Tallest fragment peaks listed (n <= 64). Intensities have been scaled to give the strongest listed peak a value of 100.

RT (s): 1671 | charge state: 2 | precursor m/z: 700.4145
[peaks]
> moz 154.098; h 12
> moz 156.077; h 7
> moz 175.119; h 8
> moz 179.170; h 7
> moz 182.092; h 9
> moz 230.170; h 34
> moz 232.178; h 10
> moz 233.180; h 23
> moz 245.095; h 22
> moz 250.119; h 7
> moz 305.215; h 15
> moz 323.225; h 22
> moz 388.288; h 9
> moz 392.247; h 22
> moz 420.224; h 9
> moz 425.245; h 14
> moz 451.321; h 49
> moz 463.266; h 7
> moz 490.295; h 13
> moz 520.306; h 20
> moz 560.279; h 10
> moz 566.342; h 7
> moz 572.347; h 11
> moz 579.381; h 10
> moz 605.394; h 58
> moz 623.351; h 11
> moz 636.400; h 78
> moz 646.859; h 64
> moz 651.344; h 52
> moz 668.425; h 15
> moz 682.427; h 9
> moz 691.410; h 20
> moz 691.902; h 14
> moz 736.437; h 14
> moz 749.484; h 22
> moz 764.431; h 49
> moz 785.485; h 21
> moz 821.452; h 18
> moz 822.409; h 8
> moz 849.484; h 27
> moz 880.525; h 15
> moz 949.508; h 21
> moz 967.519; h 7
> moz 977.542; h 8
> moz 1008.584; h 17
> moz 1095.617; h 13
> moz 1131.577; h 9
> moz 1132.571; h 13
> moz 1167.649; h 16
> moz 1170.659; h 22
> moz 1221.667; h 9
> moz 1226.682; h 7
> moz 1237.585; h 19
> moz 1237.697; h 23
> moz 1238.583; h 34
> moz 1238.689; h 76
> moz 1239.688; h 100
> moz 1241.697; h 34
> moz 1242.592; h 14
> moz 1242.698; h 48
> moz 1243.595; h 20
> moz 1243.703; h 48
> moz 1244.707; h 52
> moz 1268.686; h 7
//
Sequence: [+304.2071]-NTMLANK[+304.2071], 0.70
Peak labels: {"451.321": "y1", "636.400": "y3", "749.484": "y4", "880.525": "y5", "520.306": "b2", "651.344": "b3", "764.431": "b4", "949.508": "b6", "623.351": "a3", "736.437": "a4", "691.410": "p-18(2+)", "691.902": "p-17(2+)", "305.215": "intact tag"}

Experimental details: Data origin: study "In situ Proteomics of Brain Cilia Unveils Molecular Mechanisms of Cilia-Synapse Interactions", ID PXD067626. Species sampled: Mus musculus. Experimental condition: extract: streptavidin-enriched biotinylated proteins; fraction: fraction 9. The digesting enzyme was trypsin. Peptides were fragmented with HCD.